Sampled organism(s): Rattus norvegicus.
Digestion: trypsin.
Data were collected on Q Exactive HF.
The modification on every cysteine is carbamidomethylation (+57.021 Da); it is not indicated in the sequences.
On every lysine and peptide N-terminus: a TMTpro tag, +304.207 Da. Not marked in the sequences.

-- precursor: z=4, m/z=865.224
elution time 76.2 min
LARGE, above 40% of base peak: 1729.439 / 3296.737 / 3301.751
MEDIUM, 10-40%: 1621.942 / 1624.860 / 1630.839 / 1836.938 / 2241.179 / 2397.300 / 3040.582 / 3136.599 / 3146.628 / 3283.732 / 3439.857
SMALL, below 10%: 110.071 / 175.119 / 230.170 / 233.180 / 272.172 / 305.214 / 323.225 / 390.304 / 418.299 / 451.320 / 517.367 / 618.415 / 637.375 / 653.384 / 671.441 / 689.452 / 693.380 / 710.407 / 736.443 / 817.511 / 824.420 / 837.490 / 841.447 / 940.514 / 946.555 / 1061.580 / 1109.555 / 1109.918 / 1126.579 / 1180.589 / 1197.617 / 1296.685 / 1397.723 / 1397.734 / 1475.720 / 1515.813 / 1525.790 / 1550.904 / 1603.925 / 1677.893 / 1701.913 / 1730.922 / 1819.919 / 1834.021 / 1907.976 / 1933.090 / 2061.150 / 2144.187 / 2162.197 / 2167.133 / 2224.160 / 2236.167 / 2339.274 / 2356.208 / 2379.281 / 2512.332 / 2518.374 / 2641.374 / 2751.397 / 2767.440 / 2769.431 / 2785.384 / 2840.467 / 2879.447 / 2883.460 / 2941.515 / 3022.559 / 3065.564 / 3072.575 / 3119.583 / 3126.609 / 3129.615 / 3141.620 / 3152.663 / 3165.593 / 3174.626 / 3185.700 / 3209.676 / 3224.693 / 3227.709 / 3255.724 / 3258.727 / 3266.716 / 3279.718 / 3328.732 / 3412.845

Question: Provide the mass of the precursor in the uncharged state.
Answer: In daltons, 3456.867, from (m/z − 1.00728) × 4.

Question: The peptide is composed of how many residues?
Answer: Length: 27 residues.

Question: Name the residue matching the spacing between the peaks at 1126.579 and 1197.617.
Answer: Delta = 71.038; match: alanine (A) (residue mass 71.037).

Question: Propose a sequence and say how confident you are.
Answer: IVTAQEN[Deamidated]GKAPDVQTVAGEVMGPQRPR (confidence 99%)

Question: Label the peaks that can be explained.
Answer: y1 175.119 | y2 272.172 | whole tag 305.214 | a1 390.304 | b1 418.299 | b2 517.367 | b3 618.415 | y5 653.384 | b4-H2O 671.441 | b4 689.452 | y6-NH3 693.380 | y6 710.407 | b5 817.511 | y7-NH3 824.420 | y7 841.447 | y8 940.514 | b6 946.555 | b7 1061.580 | y10-NH3 1109.555 | y10 1126.579 | y11-NH3 1180.589 | y11 1197.617 | y12 1296.685 | y13 1397.734 | b24(2+) 1515.813 | y14 1525.790 | b9 1550.904 | b10-H2O 1603.925 | b10 1621.942 | y15 1624.860 | p(2+) 1729.439 | y17-NH3 1819.919 | b12 1834.021 | y17 1836.938 | y18 1907.976 | b13 1933.090 | b14 2061.150 | b15-H2O 2144.187 | b15 2162.197 | y20-H2O 2379.281 | y20 2397.300 | y21 2512.332 | b19 2518.374 | y22 2641.374 | y23-H2O 2751.397 | y23 2769.431 | y24 2840.467 | y25 2941.515 | y26-H2O 3022.559 | y26 3040.582 | b26-NH3 3266.716

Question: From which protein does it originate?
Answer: WD repeat-containing protein 44 (Wdr44, Q9R037), residues 307 to 333.

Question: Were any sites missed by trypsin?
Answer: 1 skipped, after K9.

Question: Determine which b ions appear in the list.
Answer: b1, b2, b3, b4, b5, b6, b7, b9, b10, b12, b13, b14, b15, b19 and b24.

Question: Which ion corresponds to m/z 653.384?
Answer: That peak, m/z 653.384, is y5: the last 5 residues (PQRPR), charge 1+.